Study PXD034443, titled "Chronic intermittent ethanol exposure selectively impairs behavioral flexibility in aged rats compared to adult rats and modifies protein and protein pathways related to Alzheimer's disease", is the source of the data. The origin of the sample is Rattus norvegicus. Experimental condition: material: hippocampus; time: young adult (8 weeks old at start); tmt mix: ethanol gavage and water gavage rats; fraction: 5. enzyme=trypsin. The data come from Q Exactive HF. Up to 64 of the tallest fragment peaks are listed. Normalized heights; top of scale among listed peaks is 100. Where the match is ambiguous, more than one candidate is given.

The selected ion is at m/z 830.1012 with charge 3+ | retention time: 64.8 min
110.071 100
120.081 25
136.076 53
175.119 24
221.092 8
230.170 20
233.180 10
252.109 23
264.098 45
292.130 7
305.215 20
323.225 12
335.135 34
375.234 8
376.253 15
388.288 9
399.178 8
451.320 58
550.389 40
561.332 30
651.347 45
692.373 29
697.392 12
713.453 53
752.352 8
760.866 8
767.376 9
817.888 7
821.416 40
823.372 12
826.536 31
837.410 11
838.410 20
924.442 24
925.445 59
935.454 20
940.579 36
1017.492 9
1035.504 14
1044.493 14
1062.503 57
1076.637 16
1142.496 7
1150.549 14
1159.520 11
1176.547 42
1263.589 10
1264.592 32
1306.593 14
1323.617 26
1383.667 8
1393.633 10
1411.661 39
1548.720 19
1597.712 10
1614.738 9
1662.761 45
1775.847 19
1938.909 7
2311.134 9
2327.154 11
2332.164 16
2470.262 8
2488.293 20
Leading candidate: [TMTpro]-AGQMENTNNFHNLYVK[TMTpro] (99%)
Formula: C97[13C]14H172N26[15N]4O32S; Explained intensity: 54%; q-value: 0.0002; Protein match: Adenylate cyclase type 2 (Adcy2, P26769); Residues: 268-283; Organism: Rattus norvegicus; Neutral mass: 2487.282 Da
Ion assignments: {"y1": 451.320, "y2": 550.389, "y3": 713.453, "y4": 826.536, "y5": 940.579, "b1": 376.253, "b3": 561.332, "b4": 692.373, "b5": 821.416, "b6": 935.454, "b8": 1150.549, "b9": 1264.592, "b10": 1411.661, "b11": 1548.720, "b12": 1662.761, "b13": 1775.847, "b14": 1938.909, "b12-NH3^2": 823.372, "a10": 1383.667, "precursor": 2488.293, "internal HN": 252.109, "internal NFH": 399.178, "H immonium": 110.071, "F immonium": 120.081, "Y immonium": 136.076, "whole tag": 305.215}